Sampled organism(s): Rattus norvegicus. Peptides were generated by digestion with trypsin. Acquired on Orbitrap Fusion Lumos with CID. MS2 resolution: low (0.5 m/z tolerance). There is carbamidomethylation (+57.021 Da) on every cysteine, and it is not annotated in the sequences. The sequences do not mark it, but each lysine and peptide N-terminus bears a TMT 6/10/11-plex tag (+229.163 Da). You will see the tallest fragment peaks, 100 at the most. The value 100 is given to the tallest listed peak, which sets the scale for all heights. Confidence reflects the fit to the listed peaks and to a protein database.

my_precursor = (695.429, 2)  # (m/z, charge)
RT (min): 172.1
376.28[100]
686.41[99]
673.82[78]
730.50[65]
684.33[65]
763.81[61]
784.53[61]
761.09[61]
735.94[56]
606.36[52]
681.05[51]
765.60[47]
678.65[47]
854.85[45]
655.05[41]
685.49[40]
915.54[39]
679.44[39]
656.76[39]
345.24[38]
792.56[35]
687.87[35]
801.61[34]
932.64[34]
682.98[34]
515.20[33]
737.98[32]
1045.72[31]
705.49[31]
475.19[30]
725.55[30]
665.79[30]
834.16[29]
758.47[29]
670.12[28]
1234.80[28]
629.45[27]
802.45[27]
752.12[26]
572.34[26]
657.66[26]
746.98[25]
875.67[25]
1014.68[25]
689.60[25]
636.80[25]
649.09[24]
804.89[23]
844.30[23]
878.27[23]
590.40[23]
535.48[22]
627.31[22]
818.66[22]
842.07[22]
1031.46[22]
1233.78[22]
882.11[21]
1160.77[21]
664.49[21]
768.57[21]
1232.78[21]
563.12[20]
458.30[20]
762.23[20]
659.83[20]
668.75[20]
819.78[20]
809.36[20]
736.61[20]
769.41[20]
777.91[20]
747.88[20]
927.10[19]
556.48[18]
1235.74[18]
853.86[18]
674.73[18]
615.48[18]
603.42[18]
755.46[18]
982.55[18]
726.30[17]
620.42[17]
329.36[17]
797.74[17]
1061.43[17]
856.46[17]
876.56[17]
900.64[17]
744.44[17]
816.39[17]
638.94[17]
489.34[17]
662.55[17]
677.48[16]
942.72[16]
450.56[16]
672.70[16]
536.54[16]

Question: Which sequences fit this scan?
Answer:
1. DLGGLVMVK (near certain)

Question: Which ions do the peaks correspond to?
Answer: b1+ = 345.24, y1+ = 376.28, b2+ = 458.30, b3+ = 515.20, b4+ = 572.34, y3+ = 606.36, p-H2O++ = 686.41, y4+ = 705.49, b6+ = 784.53, y5+ = 818.66, y6+ = 875.67, y6+ M+1 = 876.56, b7+ = 915.54, y7+ = 932.64, b8+ = 1014.68, y8+ = 1045.72

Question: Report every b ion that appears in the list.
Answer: b1, b2, b3, b4, b6, b7 and b8.